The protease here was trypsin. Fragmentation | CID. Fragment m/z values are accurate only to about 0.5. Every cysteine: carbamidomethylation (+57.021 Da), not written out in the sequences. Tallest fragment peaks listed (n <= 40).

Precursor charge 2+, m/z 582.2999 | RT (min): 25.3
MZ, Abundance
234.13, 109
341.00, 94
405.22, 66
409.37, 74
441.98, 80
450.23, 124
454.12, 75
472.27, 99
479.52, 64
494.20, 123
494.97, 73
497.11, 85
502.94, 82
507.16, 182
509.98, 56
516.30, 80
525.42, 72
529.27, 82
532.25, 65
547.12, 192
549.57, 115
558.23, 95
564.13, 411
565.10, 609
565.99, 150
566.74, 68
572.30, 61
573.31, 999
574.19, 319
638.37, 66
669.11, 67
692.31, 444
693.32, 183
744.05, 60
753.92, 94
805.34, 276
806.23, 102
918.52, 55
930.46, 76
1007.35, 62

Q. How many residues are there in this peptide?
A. It has 12 residues.

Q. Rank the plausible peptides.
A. TGSLINAGTDSK, 99%

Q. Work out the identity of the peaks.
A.
y2	234.13
y4	450.23
b5-H2O	454.12
b5	472.27
y5	507.16
y11²⁺	532.25
precursor-H2O²⁺	573.31
y7	692.31
y7 iso1	693.32
y8	805.34
y8 iso1	806.23
y9	918.52
b10	930.46

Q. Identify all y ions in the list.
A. y2, y4, y5, y7, y8, y9 and y11.

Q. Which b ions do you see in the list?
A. b5 and b10.